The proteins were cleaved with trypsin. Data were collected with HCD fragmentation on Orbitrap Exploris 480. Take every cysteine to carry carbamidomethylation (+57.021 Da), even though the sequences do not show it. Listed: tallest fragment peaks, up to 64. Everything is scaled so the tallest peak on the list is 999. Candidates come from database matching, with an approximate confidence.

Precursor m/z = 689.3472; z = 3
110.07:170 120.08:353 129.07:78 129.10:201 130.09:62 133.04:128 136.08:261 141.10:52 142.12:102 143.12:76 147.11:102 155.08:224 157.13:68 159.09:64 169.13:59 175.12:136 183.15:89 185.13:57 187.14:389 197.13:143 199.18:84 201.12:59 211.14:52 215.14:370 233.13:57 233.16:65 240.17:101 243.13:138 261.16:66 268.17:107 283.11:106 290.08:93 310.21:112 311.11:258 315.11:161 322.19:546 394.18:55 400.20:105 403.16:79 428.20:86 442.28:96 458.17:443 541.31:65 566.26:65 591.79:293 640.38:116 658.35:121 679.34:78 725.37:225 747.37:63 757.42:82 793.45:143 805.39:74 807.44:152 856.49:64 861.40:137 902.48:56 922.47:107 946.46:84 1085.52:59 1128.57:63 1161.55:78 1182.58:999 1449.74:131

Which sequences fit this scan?
LTIECPGIPYDKIEDFR, very high, 99%

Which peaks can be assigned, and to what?
120.08 [F immonium] | 133.04 [C(cam) immonium] | 136.08 [Y immonium] | 155.08 [int(PG)] | 175.12 [y1] | 183.15 [int(IP-CO)] | 187.14 [a2] | 197.13 [b2-H2O] | 211.14 [int(IP)] | 215.14 [b2] | 243.13 [int(IE)] | 268.17 [int(PGI)] | 290.08 [int(EC)] | 310.21 [b3-H2O] | 315.11 [int(CPG)] | 322.19 [y2] | 403.16 [int(IEC)] | 428.20 [int(CPGI)] | 566.26 [y4] | 591.79 [y9²⁺] | 679.34 [y5] | 725.37 [y12²⁺] | 805.39 [y13²⁺] | 807.44 [y6] | 861.40 [y14-NH3²⁺] | 922.47 [y7] | 946.46 [b16²⁺] | 1085.52 [y8] | 1182.58 [y9] | 1449.74 [y12]
Probably mixed in: VRGEVVFDSDGIGDYVIVK, charge 3, m/z 689.70; its peaks: 147.11 [y1] | 541.31 [b5] | 640.38 [b6] | 793.45 [y7] | 902.48 [b8] | 1161.55 [b11]